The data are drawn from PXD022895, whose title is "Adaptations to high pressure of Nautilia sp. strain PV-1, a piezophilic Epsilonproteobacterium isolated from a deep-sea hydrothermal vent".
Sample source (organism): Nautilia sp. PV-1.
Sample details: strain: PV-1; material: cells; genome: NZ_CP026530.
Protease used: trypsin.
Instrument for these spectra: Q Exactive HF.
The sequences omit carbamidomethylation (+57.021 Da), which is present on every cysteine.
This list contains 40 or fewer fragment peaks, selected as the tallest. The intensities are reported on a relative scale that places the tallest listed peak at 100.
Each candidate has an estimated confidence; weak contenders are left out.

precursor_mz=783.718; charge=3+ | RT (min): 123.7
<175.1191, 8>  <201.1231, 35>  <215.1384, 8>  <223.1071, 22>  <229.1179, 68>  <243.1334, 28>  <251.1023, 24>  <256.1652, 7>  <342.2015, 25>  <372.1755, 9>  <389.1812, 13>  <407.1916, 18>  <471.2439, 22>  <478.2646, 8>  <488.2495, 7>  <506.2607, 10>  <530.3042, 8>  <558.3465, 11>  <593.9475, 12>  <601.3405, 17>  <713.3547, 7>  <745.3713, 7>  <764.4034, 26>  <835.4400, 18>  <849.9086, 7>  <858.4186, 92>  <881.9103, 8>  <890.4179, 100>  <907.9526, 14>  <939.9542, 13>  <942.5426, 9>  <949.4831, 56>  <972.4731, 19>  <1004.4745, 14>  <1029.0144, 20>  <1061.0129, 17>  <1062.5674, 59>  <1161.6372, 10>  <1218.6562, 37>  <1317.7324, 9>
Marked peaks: y_1 175.1191, a_2 201.1231, b_2 229.1179, b_3 342.2015, int. EIE 372.1755, b_4 471.2439, y_4 558.3465, y_15-CH4SO²⁺ 858.4186, y_15-NH3²⁺ 881.9103, y_15²⁺ 890.4179, y_16-CH4SO²⁺ 907.9526, y_16²⁺ 939.9542, y_8 942.5426, y_17-CH4SO²⁺ 972.4731, y_17²⁺ 1004.4745, y_18-CH4SO²⁺ 1029.0144, y_18²⁺ 1061.0129
Putative IDs:
* VEIEVPEEYM(ox)GDVIGDINRR | 90%
PTMs: oxidation on M10
Molecular formula: C100H161N27O36S
Share of listed intensity explained: 54%
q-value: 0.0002
Residues whose order the peaks leave open: V1-E2, P6-D12, V13-D16, I17-R19